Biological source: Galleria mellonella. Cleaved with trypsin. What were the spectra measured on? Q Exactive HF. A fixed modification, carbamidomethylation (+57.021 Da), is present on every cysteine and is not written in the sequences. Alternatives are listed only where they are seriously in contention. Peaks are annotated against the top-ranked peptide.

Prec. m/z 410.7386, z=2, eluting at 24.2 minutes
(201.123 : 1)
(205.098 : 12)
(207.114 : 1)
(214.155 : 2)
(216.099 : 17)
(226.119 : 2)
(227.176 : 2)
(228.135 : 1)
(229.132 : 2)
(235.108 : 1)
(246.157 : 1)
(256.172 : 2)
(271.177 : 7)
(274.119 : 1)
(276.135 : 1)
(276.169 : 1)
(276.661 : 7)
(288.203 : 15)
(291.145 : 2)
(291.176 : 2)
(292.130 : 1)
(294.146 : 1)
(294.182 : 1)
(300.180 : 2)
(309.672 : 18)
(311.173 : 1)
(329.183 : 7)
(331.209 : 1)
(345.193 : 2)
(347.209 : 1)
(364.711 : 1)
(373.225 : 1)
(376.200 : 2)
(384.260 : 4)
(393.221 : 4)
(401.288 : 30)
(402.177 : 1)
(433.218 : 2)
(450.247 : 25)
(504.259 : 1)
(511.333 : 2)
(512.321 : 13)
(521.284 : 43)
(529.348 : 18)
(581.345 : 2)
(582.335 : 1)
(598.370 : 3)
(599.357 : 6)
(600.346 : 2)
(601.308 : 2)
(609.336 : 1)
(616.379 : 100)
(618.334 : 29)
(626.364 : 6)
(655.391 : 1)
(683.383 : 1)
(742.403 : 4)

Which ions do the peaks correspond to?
[(616.379, "y5+"), (401.288, "y3+"), (529.348, "y4+"), (216.099, "SQ internal"), (288.203, "y2+"), (512.321, "y4-NH3+"), (205.098, "b2+"), (329.183, "SQI internal"), (271.177, "y2-NH3+"), (599.357, "y5-NH3+"), (384.260, "y3-NH3+"), (598.370, "y5-H2O+"), (511.333, "y4-H2O+"), (300.180, "y5-NH3++"), (227.176, "IL internal"), (292.130, "b3+"), (311.173, "SQI-H2O internal"), (274.119, "b3-H2O+"), (207.114, "FS-CO internal"), (402.177, "b4-H2O+"), (373.225, "y6-H2O++"), (235.108, "FS internal")]

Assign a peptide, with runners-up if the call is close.
GFSQILR 95%

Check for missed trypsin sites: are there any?
None present.